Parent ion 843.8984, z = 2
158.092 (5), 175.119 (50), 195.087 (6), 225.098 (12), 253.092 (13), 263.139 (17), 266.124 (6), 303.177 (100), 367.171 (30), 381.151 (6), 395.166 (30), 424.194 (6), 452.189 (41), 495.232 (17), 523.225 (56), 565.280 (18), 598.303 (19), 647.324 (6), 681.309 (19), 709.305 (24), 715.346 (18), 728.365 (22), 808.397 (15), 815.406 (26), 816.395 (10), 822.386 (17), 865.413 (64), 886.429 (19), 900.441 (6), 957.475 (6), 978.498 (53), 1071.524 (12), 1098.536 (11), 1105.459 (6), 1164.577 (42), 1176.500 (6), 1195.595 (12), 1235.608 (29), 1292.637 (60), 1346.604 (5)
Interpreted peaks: {"158.092": "y1-NH3", "175.119": "y1", "195.087": "int. HG", "225.098": "int. DH-CO", "253.092": "int. DH", "266.124": "int. HGA", "303.177": "y3", "367.171": "a4", "381.151": "int. ADHG", "395.166": "b4", "424.194": "a5", "452.189": "b5", "495.232": "a6", "523.225": "b6", "681.309": "a7", "709.305": "b7", "715.346": "y14^2", "808.397": "y8", "822.386": "b8", "865.413": "y9", "978.498": "y10", "1164.577": "y11", "1235.608": "y12", "1292.637": "y13"}
Best match: AADHGAWLGSGVFDGAR [almost certain]
Mods: none; Formula: C74H107N23O23; Mass error: -5.2 ppm; Measured neutral mass: 1685.782 Da; Stretches of unproven order: A1-D3, S10-D14, G15-A16

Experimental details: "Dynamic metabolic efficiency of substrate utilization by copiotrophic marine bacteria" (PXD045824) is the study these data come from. The study covers Alteromonas macleodii and Ruegeria pomeroyi DSS-3. The enzyme used for digestion was trypsin. Instrument used: Orbitrap Fusion.